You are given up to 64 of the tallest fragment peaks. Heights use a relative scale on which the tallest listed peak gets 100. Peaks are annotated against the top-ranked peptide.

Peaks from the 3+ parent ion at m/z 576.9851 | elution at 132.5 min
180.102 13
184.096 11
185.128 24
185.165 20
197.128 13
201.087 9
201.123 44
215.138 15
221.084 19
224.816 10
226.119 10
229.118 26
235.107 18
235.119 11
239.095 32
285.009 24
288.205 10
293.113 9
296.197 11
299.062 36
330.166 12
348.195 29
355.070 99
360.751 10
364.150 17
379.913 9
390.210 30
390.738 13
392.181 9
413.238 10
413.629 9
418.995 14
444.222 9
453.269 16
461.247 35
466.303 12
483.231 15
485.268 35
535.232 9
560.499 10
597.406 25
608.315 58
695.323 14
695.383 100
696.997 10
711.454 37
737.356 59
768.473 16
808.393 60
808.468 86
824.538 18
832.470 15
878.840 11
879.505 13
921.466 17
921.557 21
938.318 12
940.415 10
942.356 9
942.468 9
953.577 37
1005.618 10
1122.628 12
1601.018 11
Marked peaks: 390.210: y3; 461.247: y4; 608.315: y5; 737.356: y6; 808.393: y7; 695.383: b6; 348.195: b6^2+; 808.468: b7; 921.557: b8; 444.222: y4-NH3; 185.165: a2; 413.238: internal DILA; 483.231: internal RNPD
Proposed peptide: LVRNPDILAEFATNR
Match confidence: secure
Modifications: none; Calculated monoisotopic mass: 1727.9319 Da; Precursor error: +0.9 ppm; Explained intensity: 37%; Backbone bonds with an ion: 7 of 14; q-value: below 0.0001; Residues the ladder does not order: L1-D6, T13-R15

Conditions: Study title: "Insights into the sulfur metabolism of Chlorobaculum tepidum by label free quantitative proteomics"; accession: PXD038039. Species of origin: Chlorobaculum tepidum TLS. Conditions of this sample: material: whole cell lysate; time: 40 hours post incubation. The peptides result from digestion with trypsin. Acquired with HCD fragmentation.